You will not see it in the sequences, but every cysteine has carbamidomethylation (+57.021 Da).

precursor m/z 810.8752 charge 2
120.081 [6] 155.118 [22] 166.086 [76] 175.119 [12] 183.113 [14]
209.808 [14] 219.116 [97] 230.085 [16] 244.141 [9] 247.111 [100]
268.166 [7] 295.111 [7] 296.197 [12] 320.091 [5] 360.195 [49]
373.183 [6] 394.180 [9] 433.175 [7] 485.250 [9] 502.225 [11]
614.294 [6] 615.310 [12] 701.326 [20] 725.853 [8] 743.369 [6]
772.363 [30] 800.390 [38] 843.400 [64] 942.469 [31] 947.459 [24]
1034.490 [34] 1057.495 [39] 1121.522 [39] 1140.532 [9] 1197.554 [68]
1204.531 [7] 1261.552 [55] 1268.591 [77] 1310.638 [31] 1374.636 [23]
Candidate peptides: {"M[Oxidation]VIGM[Oxidation]DVAASEFYR": "99%"}
Molecular formula: C70H109N17O23S2; Matched intensity: 63%; Bond coverage: 11 of 13; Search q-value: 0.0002; Protein: Gamma-enolase (Eno2, P17183); Location: 240-253; Protein's organism: Mus musculus; Neutral mass: 1619.736 Da
Labelled peaks: imm F at 120.08 | y1 at 175.12 | b2-CH4SO at 183.11 | a2 at 219.12 | b2 at 247.11 | b3-CH4SO at 296.20 | int GM[Oxidation]D at 320.09 | b3 at 360.20 | int IGM[Oxidation]D at 433.18 | y3 at 485.25 | y4 at 614.29 | y5 at 701.33 | y6 at 772.36 | y7 at 843.40 | y8 at 942.47 | y9 at 1057.50 | y10-CH4SO at 1140.53 | y11-CH4SO at 1197.55 | y10 at 1204.53 | y11 at 1261.55 | y12-CH4SO at 1310.64 | y12 at 1374.64

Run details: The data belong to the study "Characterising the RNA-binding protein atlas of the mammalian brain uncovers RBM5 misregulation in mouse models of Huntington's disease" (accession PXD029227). Material from Mus musculus was analysed. Recorded for this sample: material: brain hemisphere dissociated cells; genotype: wild type (R6/2 littermate); treatment: UV cross-linked (254 nm); extract: oligo(dT) pull-down of RNA-bound peptides; method: Q Exactive HF, C18 nanoLC, DDA. The digesting enzyme was trypsin. Precursors were fragmented using HCD.